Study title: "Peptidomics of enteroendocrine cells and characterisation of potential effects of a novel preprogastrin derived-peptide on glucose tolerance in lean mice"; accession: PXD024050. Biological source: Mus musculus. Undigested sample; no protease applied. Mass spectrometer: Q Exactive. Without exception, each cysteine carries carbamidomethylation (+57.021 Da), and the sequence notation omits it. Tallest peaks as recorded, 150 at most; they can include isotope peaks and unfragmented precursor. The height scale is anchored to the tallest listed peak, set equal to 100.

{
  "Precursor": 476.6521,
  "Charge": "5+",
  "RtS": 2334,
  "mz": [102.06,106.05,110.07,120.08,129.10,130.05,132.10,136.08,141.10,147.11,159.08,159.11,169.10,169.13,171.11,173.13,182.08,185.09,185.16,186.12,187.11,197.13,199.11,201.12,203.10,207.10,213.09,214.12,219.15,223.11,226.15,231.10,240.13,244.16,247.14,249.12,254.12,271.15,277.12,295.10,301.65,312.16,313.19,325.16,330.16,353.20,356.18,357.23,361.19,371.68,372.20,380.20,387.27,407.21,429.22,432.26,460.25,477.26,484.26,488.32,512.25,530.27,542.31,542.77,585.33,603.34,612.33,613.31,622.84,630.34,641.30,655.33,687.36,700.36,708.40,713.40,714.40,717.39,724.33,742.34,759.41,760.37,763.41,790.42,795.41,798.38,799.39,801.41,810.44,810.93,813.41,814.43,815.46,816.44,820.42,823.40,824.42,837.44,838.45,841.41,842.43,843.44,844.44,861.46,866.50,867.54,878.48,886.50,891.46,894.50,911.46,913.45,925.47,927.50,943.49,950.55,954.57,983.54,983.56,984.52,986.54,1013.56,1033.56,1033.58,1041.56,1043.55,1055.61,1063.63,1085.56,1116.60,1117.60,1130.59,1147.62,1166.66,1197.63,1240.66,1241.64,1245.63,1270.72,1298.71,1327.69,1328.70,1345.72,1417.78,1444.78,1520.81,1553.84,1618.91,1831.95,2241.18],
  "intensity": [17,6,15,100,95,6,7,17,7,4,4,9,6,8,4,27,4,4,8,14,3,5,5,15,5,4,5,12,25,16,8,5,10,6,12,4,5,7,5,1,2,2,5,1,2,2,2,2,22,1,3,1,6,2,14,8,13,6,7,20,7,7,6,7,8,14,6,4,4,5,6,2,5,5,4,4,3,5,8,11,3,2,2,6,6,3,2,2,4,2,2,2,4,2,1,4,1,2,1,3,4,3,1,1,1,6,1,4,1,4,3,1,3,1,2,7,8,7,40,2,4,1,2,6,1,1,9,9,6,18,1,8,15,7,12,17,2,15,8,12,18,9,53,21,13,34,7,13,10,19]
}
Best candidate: NRTGTETVFEKPKEGPAKSVFG 0.90
Calculated monoisotopic mass: 2378.2230 Da; Backbone bonds with an ion: 10 of 21; Protein match: Musculoskeletal embryonic nuclear protein 1 (Mustn1, Q99JI1); Species: Mus musculus; Order not shown by the fragments: N1-R2, E6-T7, F9-K11, P12-K13, E14-G15, P16-V20, F21-G22
Peak annotations: 102.06 (immonium E), 120.08 (immonium F), 223.11 (y2), 254.12 (b2-NH3), 271.15 (b2), 312.16 (internal-ETV-H2O), 330.16 (internal-ETV), 353.20 (y7^2), 371.68 (b7-H2O^2), 372.20 (b3), 429.22 (b4), 512.25 (b5-H2O), 530.27 (b5), 641.30 (b6-H2O), 742.34 (b7-H2O), 810.44 (y15^2), 841.41 (b8-H2O), 891.46 (y9), 913.45 (b17-NH3^2), 1116.60 (y11), 1117.60 (y11 iso1), 1520.81 (y14), 1831.95 (y17-H2O)